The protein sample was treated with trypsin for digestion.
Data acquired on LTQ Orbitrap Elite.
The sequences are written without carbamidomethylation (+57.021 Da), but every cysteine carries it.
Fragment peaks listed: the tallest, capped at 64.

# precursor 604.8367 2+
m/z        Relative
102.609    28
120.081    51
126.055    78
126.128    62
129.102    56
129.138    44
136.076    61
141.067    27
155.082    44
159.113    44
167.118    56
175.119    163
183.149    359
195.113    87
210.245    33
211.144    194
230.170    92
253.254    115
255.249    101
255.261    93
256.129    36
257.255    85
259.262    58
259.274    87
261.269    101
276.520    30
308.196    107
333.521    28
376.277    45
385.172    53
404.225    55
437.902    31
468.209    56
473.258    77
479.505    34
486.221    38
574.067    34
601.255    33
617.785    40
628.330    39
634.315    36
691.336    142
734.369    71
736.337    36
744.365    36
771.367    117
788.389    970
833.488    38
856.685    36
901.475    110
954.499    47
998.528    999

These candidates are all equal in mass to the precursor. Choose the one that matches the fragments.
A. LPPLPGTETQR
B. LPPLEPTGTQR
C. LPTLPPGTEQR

A
b and y ion matches: 9 for A, 7 for B and 3 for C.

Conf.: high, 99%
Fragment assignments: 155.08 int(PG), 167.12 int(PP-CO), 175.12 y1, 183.15 a2, 195.11 int(PP), 211.14 b2, 256.13 int(PGT), 308.20 b3, 385.17 int(PGTE), 404.23 y3, 486.22 int(PGTET), 634.32 y5, 691.34 y6, 771.37 y7-NH3, 788.39 y7, 901.48 y8, 998.53 y9